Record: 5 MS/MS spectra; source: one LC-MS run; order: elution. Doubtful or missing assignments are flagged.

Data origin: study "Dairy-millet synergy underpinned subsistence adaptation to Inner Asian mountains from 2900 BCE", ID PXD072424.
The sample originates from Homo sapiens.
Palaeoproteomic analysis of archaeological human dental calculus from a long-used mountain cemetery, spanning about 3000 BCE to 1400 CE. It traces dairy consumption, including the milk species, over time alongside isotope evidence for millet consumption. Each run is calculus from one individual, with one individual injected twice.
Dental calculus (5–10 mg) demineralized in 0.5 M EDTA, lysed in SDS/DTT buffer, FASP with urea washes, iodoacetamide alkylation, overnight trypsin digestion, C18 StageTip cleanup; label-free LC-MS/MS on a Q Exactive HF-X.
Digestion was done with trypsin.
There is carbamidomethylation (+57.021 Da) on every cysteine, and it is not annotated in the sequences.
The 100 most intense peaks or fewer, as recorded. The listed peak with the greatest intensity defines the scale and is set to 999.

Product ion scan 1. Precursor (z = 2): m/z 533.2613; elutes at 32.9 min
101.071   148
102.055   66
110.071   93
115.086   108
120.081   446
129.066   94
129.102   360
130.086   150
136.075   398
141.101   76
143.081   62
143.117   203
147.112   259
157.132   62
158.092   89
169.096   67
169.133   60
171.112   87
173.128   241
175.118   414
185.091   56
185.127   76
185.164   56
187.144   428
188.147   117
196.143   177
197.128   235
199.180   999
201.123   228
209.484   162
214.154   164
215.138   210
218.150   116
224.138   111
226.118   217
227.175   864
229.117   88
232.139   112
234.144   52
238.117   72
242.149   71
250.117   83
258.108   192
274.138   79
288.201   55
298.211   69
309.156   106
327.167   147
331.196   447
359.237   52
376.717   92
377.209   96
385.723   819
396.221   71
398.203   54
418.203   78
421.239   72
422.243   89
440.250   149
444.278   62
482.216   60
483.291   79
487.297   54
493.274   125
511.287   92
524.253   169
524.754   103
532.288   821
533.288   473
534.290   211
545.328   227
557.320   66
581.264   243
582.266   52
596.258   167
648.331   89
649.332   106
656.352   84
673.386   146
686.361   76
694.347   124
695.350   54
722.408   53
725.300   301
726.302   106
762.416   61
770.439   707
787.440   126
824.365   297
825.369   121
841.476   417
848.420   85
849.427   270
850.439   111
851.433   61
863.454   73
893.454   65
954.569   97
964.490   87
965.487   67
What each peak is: y1 at 175.118, y3 at 482.216, y4 at 596.258, y5 at 725.300, y6 at 824.365, b2 at 242.149, y1-NH3 at 158.092, b2-H2O at 224.138, a1 at 101.071, a2 at 214.154, prec-H2O(2+) at 524.253, Imm-E at 102.055, Imm-F at 120.081, prec-H2O(2+) 13C at 524.754, y5 13C at 726.302, y6 13C at 825.369
Ranked matches: {"QLVENFCR": "75%"}

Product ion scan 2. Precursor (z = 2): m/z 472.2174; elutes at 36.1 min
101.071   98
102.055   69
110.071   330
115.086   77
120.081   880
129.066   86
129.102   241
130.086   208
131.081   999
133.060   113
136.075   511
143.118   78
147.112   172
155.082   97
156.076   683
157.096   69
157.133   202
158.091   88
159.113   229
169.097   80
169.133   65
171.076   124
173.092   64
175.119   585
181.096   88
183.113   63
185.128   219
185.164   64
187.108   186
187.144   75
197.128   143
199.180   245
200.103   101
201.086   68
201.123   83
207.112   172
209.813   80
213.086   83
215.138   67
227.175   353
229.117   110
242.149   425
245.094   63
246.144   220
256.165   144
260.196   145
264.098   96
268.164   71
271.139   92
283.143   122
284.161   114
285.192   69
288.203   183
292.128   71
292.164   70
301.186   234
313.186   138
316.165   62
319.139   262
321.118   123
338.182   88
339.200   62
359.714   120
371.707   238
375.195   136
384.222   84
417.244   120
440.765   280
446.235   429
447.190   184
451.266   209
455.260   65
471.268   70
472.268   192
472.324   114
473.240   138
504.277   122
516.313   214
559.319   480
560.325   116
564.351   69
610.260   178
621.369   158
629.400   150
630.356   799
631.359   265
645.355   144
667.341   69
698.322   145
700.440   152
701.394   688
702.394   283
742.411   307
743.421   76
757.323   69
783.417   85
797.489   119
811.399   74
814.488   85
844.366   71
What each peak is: y1 at 156.076, y2 at 319.139, y4 at 447.190, y5 at 610.260, y6 at 757.323, y7 at 844.366, b2 at 187.108, b2-H2O at 169.097, b3-H2O at 316.165, a2 at 159.113, int(YGA) at 292.128, Imm-H at 110.071, Imm-F at 120.081, Imm-Y at 136.075
Ranked matches: {"VSFYGAYH": "90%"}
Calculated mass: 942.4236 Da
Precursor error: -3.5 ppm
Backbone bonds with an ion: 6 of 7
Protein's organism: Homo sapiens
Termini: one end was not made by the enzyme

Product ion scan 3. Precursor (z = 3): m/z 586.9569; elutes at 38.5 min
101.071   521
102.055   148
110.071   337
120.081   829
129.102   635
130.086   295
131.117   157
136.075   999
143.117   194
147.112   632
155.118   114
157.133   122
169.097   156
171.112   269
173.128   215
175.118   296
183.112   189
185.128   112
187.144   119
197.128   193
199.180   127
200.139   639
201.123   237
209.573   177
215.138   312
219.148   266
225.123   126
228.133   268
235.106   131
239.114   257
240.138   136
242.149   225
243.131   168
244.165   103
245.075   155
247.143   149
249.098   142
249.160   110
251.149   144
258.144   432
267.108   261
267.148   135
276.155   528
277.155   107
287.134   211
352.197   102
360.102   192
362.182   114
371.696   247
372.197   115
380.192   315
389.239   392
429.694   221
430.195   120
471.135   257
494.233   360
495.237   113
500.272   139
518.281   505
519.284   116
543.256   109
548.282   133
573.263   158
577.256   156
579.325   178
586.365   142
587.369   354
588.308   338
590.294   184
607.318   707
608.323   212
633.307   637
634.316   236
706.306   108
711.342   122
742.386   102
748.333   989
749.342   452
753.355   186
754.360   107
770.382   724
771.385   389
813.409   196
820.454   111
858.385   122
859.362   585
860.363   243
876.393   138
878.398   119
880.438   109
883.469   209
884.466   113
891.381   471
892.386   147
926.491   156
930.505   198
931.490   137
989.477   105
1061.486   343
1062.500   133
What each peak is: y1 at 147.112, y2 at 276.155, y3 at 389.239, y4 at 518.281, y5 at 633.307, y6 at 748.333, y7 at 876.393, y8 at 989.477, b2 at 228.133, b4 at 494.233, b5 at 607.318, b6 at 770.382, b7 at 883.469, y1-H2O at 129.102, y1-NH3 at 130.086, y2-H2O at 258.144, y4-H2O at 500.272, y7-H2O at 858.385, y7-NH3 at 859.362, y7-H2O(2+) at 429.694, b5-NH3 at 590.294, b6-NH3 at 753.355, a2 at 200.139, a5 at 579.325, a6 at 742.386, int(EH-CO) at 239.114, int(LQ) at 242.149, int(N[Deamidated]E) at 245.075, int(EH-H2O) at 249.098, int(LY-CO) at 249.160, int(HL) at 251.149, int(EH) at 267.108, int(LY) at 277.155, int(N[Deamidated]N[Deamidated]E) at 360.102, int(LEH-H2O) at 362.182, int(LEH) at 380.192, int(EHLY) at 543.256, Imm-Q at 101.071, Imm-E at 102.055, Imm-H at 110.071, Imm-Y at 136.075, y7-H2O(2+) 13C at 430.195, b4 13C at 495.237, y4 13C at 519.284, b5 13C at 608.323, y5 13C at 634.316, y6 13C at 749.342, b6-NH3 13C at 754.360, b6 13C at 771.385, y7-NH3 13C at 860.363, b7 13C at 884.466
Ranked matches: {"NLEHLYLQN[Deamidated]N[Deamidated]EIEK": "99%"}
Calculated mass: 1757.8472 Da
Precursor error: +1.0 ppm
Backbone bonds with an ion: 11 of 13
Protein's organism: Homo sapiens

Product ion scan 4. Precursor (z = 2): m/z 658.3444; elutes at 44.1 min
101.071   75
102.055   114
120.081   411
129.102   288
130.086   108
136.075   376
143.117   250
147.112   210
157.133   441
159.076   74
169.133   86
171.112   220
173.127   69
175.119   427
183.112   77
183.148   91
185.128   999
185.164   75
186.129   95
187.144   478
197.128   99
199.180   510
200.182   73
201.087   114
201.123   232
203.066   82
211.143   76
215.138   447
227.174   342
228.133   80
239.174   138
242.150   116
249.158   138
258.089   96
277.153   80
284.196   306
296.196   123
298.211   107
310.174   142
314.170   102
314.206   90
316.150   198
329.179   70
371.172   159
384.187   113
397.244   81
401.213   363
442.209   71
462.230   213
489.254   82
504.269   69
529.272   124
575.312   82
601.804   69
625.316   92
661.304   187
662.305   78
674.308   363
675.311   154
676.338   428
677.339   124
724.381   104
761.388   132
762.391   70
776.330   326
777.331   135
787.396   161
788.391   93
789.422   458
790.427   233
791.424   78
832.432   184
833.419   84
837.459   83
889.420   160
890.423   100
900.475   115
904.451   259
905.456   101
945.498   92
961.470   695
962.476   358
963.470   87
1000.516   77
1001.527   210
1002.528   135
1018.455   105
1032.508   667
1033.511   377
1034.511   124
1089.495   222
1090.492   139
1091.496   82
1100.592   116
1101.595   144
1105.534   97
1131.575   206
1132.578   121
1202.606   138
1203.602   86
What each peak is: y1 at 147.112, y5 at 504.269, y6 at 575.312, y7 at 761.388, y8 at 832.432, y9 at 945.498, y10 at 1105.534, y11 at 1202.606, y11(2+) at 601.804, b2 at 211.143, b3 at 371.172, y1-H2O at 129.102, y1-NH3 at 130.086, y2-NH3 at 201.123, y3-NH3 at 329.179, a2 at 183.148, Imm-Q at 101.071, y7 13C at 762.391, y11 13C at 1203.602
Ranked matches: {"LPCLAWASAQAK": "90%"}
Calculated mass: 1314.6754 Da
Precursor error: -0.9 ppm
Backbone bonds with an ion: 8 of 11
Protein's organism: Homo sapiens
Termini: one end was not made by the enzyme

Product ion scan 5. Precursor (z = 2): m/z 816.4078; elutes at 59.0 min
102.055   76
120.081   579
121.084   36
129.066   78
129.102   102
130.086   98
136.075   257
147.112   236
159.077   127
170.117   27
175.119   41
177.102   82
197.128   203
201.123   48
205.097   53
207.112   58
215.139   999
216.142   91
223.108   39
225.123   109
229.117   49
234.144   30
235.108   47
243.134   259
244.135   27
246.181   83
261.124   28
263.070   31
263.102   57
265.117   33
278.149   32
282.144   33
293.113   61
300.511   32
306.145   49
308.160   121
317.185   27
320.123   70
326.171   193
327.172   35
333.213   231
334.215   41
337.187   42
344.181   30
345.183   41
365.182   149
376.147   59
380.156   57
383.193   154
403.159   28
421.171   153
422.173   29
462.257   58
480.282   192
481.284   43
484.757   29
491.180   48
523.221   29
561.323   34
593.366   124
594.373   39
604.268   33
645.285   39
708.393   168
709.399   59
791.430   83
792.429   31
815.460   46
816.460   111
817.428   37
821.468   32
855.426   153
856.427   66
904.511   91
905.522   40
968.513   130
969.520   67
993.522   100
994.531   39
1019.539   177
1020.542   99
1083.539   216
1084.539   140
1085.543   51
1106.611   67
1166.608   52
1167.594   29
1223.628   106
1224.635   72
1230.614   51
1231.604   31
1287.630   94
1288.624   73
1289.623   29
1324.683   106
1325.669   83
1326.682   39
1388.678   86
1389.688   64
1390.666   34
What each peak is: y1 at 147.112, y2 at 246.181, y3 at 333.213, y4 at 480.282, y5 at 593.366, y6 at 708.393, y7 at 855.426, y8 at 968.513, y8(2+) at 484.757, y9 at 1083.539, y10 at 1230.614, y11 at 1287.630, y12 at 1388.678, b2 at 243.134, b3 at 344.181, y1-H2O at 129.102, y1-NH3 at 130.086, y7-CH4SO at 791.430, y8-CH4SO at 904.511, y9-CH4SO at 1019.539, y10-CH4SO at 1166.608, y11-CH4SO at 1223.628, y12-CH4SO at 1324.683, b2-H2O at 225.123, b3-H2O at 326.171, b4-H2O at 383.193, b6-H2O at 645.285, a1 at 102.055, a2 at 215.139, int(TG) at 159.077, int(GF-CO) at 177.102, int(DL-CO) at 201.123, int(GF) at 205.097, int(FS-CO) at 207.112, int(DL) at 229.117, int(FS) at 235.108, int(M[Oxidation]D) at 263.070, int(FD) at 263.102, int(TGF) at 306.145, int(GFD) at 320.123, int(TGFD) at 421.171, int(DLM[Oxidation]D) at 491.180, int(FDLM[Oxidation]) at 523.221, Imm-F at 120.081, Imm-F 13C at 121.084, a2 13C at 216.142, b2 13C at 244.135, b3-H2O 13C at 327.172, y3 13C at 334.215, int(TGFD) 13C at 422.173, y4 13C at 481.284, y5 13C at 594.373, y6 13C at 709.399, y7-CH4SO 13C at 792.429, y7 13C at 856.427, y8-CH4SO 13C at 905.522, y8 13C at 969.520, y9-CH4SO 13C at 1020.542, y9 13C at 1084.539, y9 13C2 at 1085.543, y11-CH4SO 13C at 1224.635, y11 13C at 1288.624, y11 13C2 at 1289.623, y12 13C at 1389.688
Ranked matches: {"EITGFDLM[Oxidation]DLFSVK with an M+1 precursor": "99%"}
Calculated mass: 1629.7960 Da
Backbone bonds with an ion: 12 of 13
Protein's organism: Homo sapiens